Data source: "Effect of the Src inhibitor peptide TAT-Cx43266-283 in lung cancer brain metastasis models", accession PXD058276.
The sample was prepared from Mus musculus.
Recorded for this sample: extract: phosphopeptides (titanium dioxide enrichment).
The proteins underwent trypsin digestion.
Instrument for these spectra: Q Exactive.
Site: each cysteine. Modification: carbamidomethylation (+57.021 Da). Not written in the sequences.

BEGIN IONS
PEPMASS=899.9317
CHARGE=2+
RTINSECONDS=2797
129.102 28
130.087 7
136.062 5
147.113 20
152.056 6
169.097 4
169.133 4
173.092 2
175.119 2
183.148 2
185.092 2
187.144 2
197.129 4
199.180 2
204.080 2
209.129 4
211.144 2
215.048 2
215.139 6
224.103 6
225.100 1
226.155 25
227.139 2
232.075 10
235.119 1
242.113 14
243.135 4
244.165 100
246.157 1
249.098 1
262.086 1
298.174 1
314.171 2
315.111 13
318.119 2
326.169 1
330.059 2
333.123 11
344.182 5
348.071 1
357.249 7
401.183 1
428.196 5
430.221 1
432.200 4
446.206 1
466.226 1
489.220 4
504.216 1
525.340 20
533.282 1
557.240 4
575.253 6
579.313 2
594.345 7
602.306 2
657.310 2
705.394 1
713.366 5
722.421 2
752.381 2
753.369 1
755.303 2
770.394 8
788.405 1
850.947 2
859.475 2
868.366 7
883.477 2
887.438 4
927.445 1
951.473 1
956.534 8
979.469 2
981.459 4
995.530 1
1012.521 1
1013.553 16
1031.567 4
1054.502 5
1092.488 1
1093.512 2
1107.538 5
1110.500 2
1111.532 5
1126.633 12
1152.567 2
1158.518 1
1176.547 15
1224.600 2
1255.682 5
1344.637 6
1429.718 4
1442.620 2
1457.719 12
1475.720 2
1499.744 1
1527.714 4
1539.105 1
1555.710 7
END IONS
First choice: ACTLELGPHQS[Phospho]PALPK, confident
Elemental formula: C75H124N21O26PS | Explained intensity: 73% | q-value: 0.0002 | Precursor neutral mass: 1797.849 Da | Order not fixed by the main ion series: A1-C2, P8-H9, P12-A13
Interpreted peaks: {"y1-H2O": 129.10, "y1-NH3": 130.09, "y1": 147.11, "PA internal": 169.10, "LP-CO internal": 183.15, "TL-CO internal": 187.14, "TL-H2O internal": 197.13, "a2": 204.08, "LP internal": 211.14, "TL internal": 215.14, "y2-H2O": 226.16, "y2-NH3": 227.14, "b2": 232.08, "PH internal": 235.12, "LE internal": 243.14, "y2": 244.17, "CT internal": 262.09, "b3-H2O": 315.11, "TLE-H2O internal": 326.17, "b3": 333.12, "TLE internal": 344.18, "y3": 357.25, "b4-H2O": 428.20, "b4": 446.21, "CTLE internal": 504.22, "y5": 525.34, "b5-H2O": 557.24, "b5": 575.25, "y7-H3PO4": 722.42, "p-H3PO4++": 850.95, "y8-H3PO4": 859.48, "a9": 951.47, "y9-H3PO4": 956.53, "b9": 979.47, "y10-H3PO4": 1013.55, "y9": 1054.50, "y10-H2O": 1093.51, "b10": 1107.54, "y10": 1111.53, "y11-H3PO4": 1126.63, "b11-H3PO4": 1176.55, "y11": 1224.60, "y12-H3PO4": 1255.68, "b13-H3PO4": 1344.64, "b13": 1442.62, "b14-H3PO4": 1457.72, "b14": 1555.71}